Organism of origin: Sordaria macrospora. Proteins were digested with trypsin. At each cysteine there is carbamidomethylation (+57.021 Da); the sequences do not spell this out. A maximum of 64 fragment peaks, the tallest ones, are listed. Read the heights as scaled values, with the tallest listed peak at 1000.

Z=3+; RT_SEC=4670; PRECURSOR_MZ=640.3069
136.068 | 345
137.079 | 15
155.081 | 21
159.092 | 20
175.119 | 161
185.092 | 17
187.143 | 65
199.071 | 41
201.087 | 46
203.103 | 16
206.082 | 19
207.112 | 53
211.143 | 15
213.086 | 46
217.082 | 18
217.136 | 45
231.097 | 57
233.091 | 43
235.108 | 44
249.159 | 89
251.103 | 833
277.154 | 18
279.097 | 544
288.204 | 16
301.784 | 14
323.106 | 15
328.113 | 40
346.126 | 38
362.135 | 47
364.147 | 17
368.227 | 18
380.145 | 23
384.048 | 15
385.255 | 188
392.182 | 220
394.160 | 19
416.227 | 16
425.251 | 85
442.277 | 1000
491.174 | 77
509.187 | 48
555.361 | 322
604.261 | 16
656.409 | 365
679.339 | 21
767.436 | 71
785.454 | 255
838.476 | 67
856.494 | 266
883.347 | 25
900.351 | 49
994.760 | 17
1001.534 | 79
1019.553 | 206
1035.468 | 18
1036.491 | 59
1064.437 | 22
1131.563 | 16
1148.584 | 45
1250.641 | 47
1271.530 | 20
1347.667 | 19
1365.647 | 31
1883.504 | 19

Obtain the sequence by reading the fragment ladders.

Precursor neutral mass is 1917.899 Da (m/z 640.3069, charge state 3+).

The y-ion series, read from the C-terminus, with a start of 19.018 (water plus a proton):
y1 175.119: +156.101 = R
y2 288.204: +113.085 = L/I
y3 385.255: +97.051 = P
y4 442.277: +57.022 = G
y5 555.361: +113.084 = L/I
y6 656.409: +101.048 = T
y7 785.454: +129.045 = E
y8 856.494: +71.040 = A
y9 1019.553: +163.059 = Y
y10 1148.584: +129.031 = E
From the last y ion up to MH+: 770.32 = an unresolved gap

From the N-terminus, the b series, with one proton (1.007) as its origin:
b2 279.097: +278.090 = a gap, perhaps D + Y, or F + M, or M + M(+15.99)
b3 392.182: +113.085 = L/I

Between the cleavages of b 392.182 and y 1148.584, by the precursor mass: 379.15 = an unresolved gap

Partial sequence: [278.090]L[379.15]EYAETLGPLR. Mass does not tell L from I, so L stands for either.

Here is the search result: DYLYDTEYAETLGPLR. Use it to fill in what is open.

278.090: DY, 278.090 by calculation
379.15: YDT, 379.138 by calculation
The whole peptide comes to 1917.900 Da, against 1917.899 measured.

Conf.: confident, 99%
Peak assignments: 442.277 is y4, 251.103 is a2, 279.097 is b2, 656.409 is y6, 555.361 is y5, 856.494 is y8, 785.454 is y7, 392.182 is b3, 1019.553 is y9, 385.255 is y3, 175.119 is y1, 249.159 is YL-28 internal, 425.251 is y4-17, 1001.534 is y9-18, 767.436 is y7-18, 838.476 is y8-18, 231.097 is TE internal, 207.112 is YA-28 internal, 509.187 is YDTE internal, 362.135 is YDT-18 internal, 213.086 is TE-18 internal, 201.087 is AE internal, 1148.584 is y10, 235.108 is YA internal, 199.071 is DT-18 internal, 328.113 is DTE-18 internal, 346.126 is DTE internal, 380.145 is YDT internal, 155.081 is GP internal, 394.160 is TEY internal, 368.227 is y3-17, 217.082 is DT internal, 277.154 is YL internal, 364.147 is EYA internal, 288.204 is y2, 1131.563 is y10-17, 203.103 is TE-28 internal, 211.143 is PL internal